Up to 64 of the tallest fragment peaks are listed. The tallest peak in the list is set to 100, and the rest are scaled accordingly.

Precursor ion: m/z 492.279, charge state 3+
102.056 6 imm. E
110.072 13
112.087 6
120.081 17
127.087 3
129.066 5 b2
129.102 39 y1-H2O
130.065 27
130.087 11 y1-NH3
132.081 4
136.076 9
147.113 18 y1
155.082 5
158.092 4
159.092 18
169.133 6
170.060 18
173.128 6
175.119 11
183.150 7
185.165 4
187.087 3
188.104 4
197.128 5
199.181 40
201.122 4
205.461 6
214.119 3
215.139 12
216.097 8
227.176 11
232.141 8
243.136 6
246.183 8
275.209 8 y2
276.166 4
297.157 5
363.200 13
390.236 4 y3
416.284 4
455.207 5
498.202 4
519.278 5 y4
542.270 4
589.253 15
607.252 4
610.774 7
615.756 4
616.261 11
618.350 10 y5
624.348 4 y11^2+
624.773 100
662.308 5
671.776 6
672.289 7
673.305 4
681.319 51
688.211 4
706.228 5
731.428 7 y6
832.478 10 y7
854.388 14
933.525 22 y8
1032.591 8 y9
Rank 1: AGVNTVTTLVEN(deam)KK
Posterior probability: 99%
Not ruled out: nothing close
Monoisotopic mass: 1473.8039 Da | Matched intensity: 22% | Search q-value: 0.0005 | From protein: Large ribosomal subunit protein eL8 (RPL7A, P62424) | Organism: Homo sapiens

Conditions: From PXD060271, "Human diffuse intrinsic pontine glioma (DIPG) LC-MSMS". The biological material was derived from Homo sapiens. Protein cleavage by trypsin. Acquisition details: instrument Q Exactive HF, fragmentation HCD.